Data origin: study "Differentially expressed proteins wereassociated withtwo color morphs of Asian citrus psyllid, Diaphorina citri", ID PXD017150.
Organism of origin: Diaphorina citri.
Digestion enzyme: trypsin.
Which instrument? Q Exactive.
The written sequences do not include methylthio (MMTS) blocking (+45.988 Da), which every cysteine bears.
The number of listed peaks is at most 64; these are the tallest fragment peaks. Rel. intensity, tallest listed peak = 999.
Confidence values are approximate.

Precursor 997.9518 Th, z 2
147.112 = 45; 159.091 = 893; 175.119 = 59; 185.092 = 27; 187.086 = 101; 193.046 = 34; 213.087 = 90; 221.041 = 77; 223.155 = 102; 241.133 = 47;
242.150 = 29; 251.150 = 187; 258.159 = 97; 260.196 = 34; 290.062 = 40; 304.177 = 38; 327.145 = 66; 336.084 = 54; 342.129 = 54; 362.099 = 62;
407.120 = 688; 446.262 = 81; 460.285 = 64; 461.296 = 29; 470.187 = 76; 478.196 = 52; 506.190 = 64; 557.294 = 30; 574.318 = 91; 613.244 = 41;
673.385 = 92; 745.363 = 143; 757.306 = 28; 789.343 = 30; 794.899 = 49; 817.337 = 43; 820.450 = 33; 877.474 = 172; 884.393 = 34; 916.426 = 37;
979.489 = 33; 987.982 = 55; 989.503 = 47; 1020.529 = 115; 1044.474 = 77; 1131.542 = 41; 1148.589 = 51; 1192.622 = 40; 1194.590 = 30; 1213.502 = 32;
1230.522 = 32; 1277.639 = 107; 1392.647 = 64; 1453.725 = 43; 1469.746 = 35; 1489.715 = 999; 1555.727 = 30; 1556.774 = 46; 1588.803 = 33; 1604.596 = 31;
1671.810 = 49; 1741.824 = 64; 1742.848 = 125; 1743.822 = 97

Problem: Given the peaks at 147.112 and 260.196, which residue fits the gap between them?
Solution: Observed difference: 113.084. Matching residue: leucine or isoleucine (L/I). Residue mass: 113.084.

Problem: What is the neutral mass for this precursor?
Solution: 1993.889 Da, where the mass equals 2 times (m/z − 1.00728).

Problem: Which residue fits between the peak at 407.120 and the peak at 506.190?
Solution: Difference 99.070, in line with valine (V) (residue mass 99.068).

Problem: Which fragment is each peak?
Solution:
147.112  y1
260.196  y2
446.262  y4
574.318  y5
673.385  y6
820.450  y7
877.474  y8
1020.529  y9
1148.589  y10
1277.639  y11
1392.647  y12
1489.715  y13
745.363  y13++
1588.803  y14
794.899  y14++
221.041  b2
407.120  b3
506.190  b4
557.294  y5-NH3
193.046  a2
478.196  a4
185.092  internal PD-CO
213.087  internal PD
336.084  internal CW
342.129  internal PDE
470.187  internal PDEQ
613.244  internal PDEQE[Methyl]
159.091  imm(W)

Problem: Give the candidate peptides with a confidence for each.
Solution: ACWVPDEQE[Methyl]GFVQGEIK
Reliability: 90%

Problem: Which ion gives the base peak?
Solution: At m/z 1489.715: y13, corresponding to the last 13 residues (PDEQEGFVQGEIK), charge 1+.